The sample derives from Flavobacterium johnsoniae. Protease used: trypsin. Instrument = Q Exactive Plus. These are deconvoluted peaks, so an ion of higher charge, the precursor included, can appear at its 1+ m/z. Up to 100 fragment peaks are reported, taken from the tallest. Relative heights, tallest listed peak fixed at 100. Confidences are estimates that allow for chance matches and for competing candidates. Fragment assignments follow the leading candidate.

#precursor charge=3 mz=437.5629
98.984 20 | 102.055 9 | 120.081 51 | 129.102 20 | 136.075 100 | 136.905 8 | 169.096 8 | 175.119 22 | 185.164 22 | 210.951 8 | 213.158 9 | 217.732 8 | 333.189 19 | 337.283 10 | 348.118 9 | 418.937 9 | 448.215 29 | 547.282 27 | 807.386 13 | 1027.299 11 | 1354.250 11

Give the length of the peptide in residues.
Number of residues: 12.

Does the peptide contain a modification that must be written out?
The answer is no.

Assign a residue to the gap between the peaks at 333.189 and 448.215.
They sit 115.026 apart, and that matches aspartate (D) (residue mass 115.027).

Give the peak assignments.
136.075 imm(Y), 175.119 y1, 185.164 a2, 213.158 b2, 333.189 y3, 448.215 y4, 547.282 y5, 807.386 y7

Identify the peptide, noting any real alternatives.
- VIGAYPYVDASR (prob. 99%)

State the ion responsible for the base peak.
The ion at m/z 136.075 is imm(Y), corresponding to the immonium ion of tyrosine.

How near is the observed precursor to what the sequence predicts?
theoretical_mz=437.5628; error=+0.2 ppm.

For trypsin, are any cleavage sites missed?
No missed sites.